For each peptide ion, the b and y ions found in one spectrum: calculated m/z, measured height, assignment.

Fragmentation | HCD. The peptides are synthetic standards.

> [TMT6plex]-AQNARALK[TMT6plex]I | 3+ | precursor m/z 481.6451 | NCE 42
(489.360 100) = y2,
(429.266 98) = b2,
(543.309 92) = b3,
(301.207 70) = b1,
(673.481 51) = y4,
(614.346 43) = b4,
(602.444 40) = y3,
(385.727 32) = b5 2+,
(415.295 20) = y5 2+,
(571.864 10) = y8 2+,
(954.568 10) = b7,
(477.788 9) = b7 2+,
(132.102 6) = y1,
(421.246 6) = b6 2+,
(450.813 6) = y6 2+,
(507.835 6) = y7 2+

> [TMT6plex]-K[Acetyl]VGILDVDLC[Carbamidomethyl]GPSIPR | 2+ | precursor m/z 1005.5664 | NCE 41
(400.276 100) = b1,
(899.477 76) = y8,
(556.366 42) = b3,
(272.172 37) = y2,
(499.344 33) = b2,
(1113.572 32) = y10,
(897.561 31) = b6,
(669.450 30) = b4,
(1111.656 29) = b8,
(626.362 16) = y6,
(175.119 12) = y1,
(782.534 9) = b5,
(569.341 8) = y5,
(1014.504 8) = y9,
(996.629 7) = b7,
(1228.599 7) = y11,
(1511.789 7) = y14,
(1610.857 7) = y15

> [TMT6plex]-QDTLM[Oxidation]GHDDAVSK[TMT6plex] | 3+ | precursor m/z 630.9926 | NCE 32
(463.308 100) = y2,
(629.782 67) = b9 2+,
(863.467 60) = y6,
(500.767 53) = y7 2+,
(562.376 50) = y3,
(665.301 50) = b10 2+,
(748.440 47) = y5,
(633.413 40) = y4,
(572.269 33) = b8 2+,
(687.387 27) = b4,
(514.755 20) = b7 2+,
(376.276 17) = y1,
(473.256 17) = b2,
(714.835 17) = b11 2+,
(834.423 17) = b5,
(891.444 17) = b6,
(529.277 13) = y8 2+,
(574.303 13) = b3,
(602.795 7) = y9 2+,
(709.861 7) = y11 2+,
(1057.548 7) = y8,
(358.229 3) = b1

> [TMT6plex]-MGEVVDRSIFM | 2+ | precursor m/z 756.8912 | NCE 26
(682.366 100) = b10 2+,
(653.344 68) = y5,
(860.439 54) = b6,
(297.127 29) = y2,
(361.211 29) = b1,
(608.831 29) = b9 2+,
(547.275 21) = b3,
(552.289 21) = b8 2+,
(508.773 20) = b7 2+,
(966.508 18) = y8,
(745.412 16) = b5,
(1152.572 15) = y10,
(646.343 14) = b4,
(418.232 12) = b2,
(867.439 12) = y7

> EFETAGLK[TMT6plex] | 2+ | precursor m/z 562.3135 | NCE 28
(546.381 100) = y3,
(376.276 49) = y1,
(617.418 37) = y4,
(718.466 26) = y5,
(489.360 18) = y2,
(277.118 16) = b2,
(847.509 9) = y6,
(406.161 7) = b3,
(507.209 3) = b4,
(578.246 3) = b5,
(359.737 2) = y5 2+,
(635.267 2) = b6,
(424.258 1) = y6 2+,
(497.792 1) = y7 2+

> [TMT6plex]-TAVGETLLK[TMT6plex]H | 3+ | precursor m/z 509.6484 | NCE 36
(156.077 100) = y1,
(513.335 79) = y2,
(686.434 53) = b9 2+,
(687.387 53) = b5,
(788.435 47) = b6,
(501.323 38) = b3,
(626.419 37) = y3,
(558.345 30) = b4,
(402.255 26) = b2,
(313.713 23) = y3 2+,
(257.171 20) = y2 2+,
(901.519 16) = b7,
(370.255 11) = y4 2+,
(739.503 9) = y4,
(420.779 8) = y5 2+,
(331.218 7) = b1,
(1014.603 5) = b8,
(840.550 4) = y5,
(513.811 2) = y7 2+,
(1026.615 2) = y7,
(598.864 1) = y9 2+

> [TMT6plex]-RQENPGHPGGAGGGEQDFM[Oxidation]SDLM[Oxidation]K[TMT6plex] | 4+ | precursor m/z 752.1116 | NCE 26
(625.296 100) = b17 3+,
(937.441 80) = b17 2+,
(790.684 77) = b21 3+,
(523.311 68) = y2,
(723.331 63) = b19 3+,
(838.454 57) = y5,
(524.778 47) = b7 2+,
(376.276 45) = y1,
(674.319 40) = b18 3+,
(1010.975 37) = b18 2+,
(636.395 33) = y3,
(751.422 25) = y4,
(815.898 22) = b15 2+,
(879.927 22) = b16 2+,
(828.378 20) = b22 3+,
(493.248 18) = y6 2+,
(1084.492 18) = b19 2+,
(318.701 16) = y3 2+,
(985.490 16) = y6,
(586.954 12) = b16 3+,
(566.783 11) = y7 2+,
(877.390 11) = b23 3+,
(1185.522 11) = b21 2+,
(419.731 10) = y5 2+,
(1048.549 9) = b7,
(544.268 7) = b15 3+,
(665.844 6) = b11 2+,
(717.993 6) = y19 3+,
(262.159 5) = y2 2+,
(722.866 5) = b13 2+,
(376.215 4) = y4 2+,
(379.211 3) = b4 2+,
(456.248 3) = b6 2+,
(601.815 3) = b9 2+,
(630.326 3) = b10 2+,
(694.355 3) = b12 2+,
(757.415 3) = b4,
(979.445 3) = y17 2+,
(1132.558 3) = y7,
(624.296 2) = y8 2+,
(911.490 2) = b6,
(1128.009 2) = b20 2+,
(1242.064 2) = b22 2+,
(1247.585 2) = y8,
(322.190 1) = b3 2+,
(501.253 1) = b14 3+,
(573.304 1) = b8 2+,
(643.372 1) = b3,
(781.357 1) = y11 2+,
(1076.485 1) = y19 2+

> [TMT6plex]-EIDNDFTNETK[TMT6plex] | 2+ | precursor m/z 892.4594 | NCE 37
(359.213 100) = b1,
(587.324 58) = b3,
(376.276 48) = y1,
(816.394 44) = b5,
(477.323 41) = y2,
(472.297 22) = b2,
(720.409 14) = y4,
(606.366 13) = y3,
(968.525 13) = y6,
(821.457 11) = y5,
(701.367 8) = b4,
(963.462 8) = b6,
(1197.595 8) = y8,
(1064.510 5) = b7,
(1178.553 4) = b8,
(1307.595 4) = b9,
(1083.552 3) = y7,
(1312.622 3) = y9,
(1408.643 2) = b10,
(1425.706 2) = y10

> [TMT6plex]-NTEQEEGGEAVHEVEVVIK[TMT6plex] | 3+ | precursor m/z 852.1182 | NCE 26
(820.373 100) = b13 2+,
(869.908 78) = b14 2+,
(934.429 78) = b15 2+,
(755.852 59) = b12 2+,
(983.963 59) = b16 2+,
(816.539 51) = y5,
(1033.497 51) = b17 2+,
(591.358 50) = y8 2+,
(489.360 47) = y2,
(915.608 47) = y6,
(588.428 46) = y3,
(376.276 45) = y1,
(1373.638 42) = b11,
(687.497 36) = y4,
(1044.650 33) = y7,
(1181.709 23) = y8,
(1274.570 19) = b10,
(1090.039 16) = b18 2+,
(960.447 15) = b6,
(1203.533 11) = b9,
(797.954 8) = y13 2+,
(574.303 6) = b3,
(640.892 6) = y9 2+,
(676.411 6) = y10 2+,
(702.362 6) = b4,
(862.475 5) = y14 2+,
(1017.469 5) = b7,
(1074.490 5) = b8,
(344.213 4) = b1

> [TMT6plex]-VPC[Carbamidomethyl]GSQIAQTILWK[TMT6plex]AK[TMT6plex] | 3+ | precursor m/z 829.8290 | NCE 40
(329.239 100) = b1,
(376.276 60) = y1,
(858.434 52) = b6,
(990.650 43) = y4,
(447.313 42) = y2,
(1103.734 37) = y5,
(971.518 23) = b7,
(1042.555 20) = b8,
(1317.866 20) = y7,
(1080.124 17) = y15 2+,
(495.829 15) = y4 2+,
(730.376 14) = b5,
(1216.818 14) = y6,
(552.371 12) = y5 2+,
(586.322 10) = b3,
(758.984 10) = y9 2+,
(1516.962 10) = y9,
(1170.614 9) = b9,
(1445.924 8) = y8,
(608.913 7) = y6 2+,
(643.344 7) = b4,
(723.466 7) = y8 2+,
(1271.661 7) = b10,
(659.437 6) = y7 2+,
(951.582 6) = y13 2+,
(402.789 5) = y3 2+,
(1031.598 5) = y14 2+,
(815.526 4) = y10 2+,
(1497.830 4) = b12,
(1630.046 4) = y10,
(1056.606 3) = b15 2+,
(426.291 2) = b2

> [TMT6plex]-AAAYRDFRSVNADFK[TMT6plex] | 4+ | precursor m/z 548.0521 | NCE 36
(556.288 100) = b13 3+,
(523.344 89) = y2,
(376.276 67) = y1,
(439.240 44) = b6 2+,
(656.864 44) = y9 2+,
(638.371 33) = y3,
(443.282 22) = b3,
(394.219 11) = b8 3+,
(709.408 11) = y4,
(714.378 11) = y10 2+

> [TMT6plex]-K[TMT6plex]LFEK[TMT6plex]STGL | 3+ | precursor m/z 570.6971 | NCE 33
(488.815 100) = b4 2+,
(294.218 94) = b1 2+,
(424.294 94) = b3 2+,
(350.760 92) = b2 2+,
(734.461 59) = y5,
(863.504 37) = y6,
(1010.572 33) = y7,
(667.444 24) = b5 2+,
(710.960 22) = b6 2+,
(1123.656 22) = y8,
(587.428 18) = b1,
(189.123 10) = y2,
(700.512 8) = b2,
(761.484 8) = b7 2+,
(132.102 6) = y1

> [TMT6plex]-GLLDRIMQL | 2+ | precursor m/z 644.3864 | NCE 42
(628.387 100) = b4,
(513.360 76) = b3,
(392.748 74) = b5 2+,
(400.276 73) = b2,
(660.386 64) = y5,
(287.192 41) = b1,
(514.810 18) = b7 2+,
(260.160 16) = y2,
(1001.581 15) = y8,
(888.497 14) = y7,
(578.839 12) = b8 2+,
(132.102 11) = y1,
(449.290 11) = b6 2+,
(775.413 11) = y6,
(391.201 7) = y3,
(784.488 3) = b5,
(1028.612 3) = b7

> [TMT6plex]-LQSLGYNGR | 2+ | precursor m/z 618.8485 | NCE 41
(728.450 100) = b5,
(558.345 79) = b3,
(175.119 76) = y1,
(343.254 69) = b1,
(471.313 59) = b2,
(894.443 45) = y8,
(766.384 36) = y7,
(671.429 35) = b4,
(232.140 32) = y2,
(566.268 32) = y5,
(891.514 14) = b6,
(679.352 13) = y6,
(346.183 11) = y3,
(509.247 11) = y4,
(1005.557 4) = b7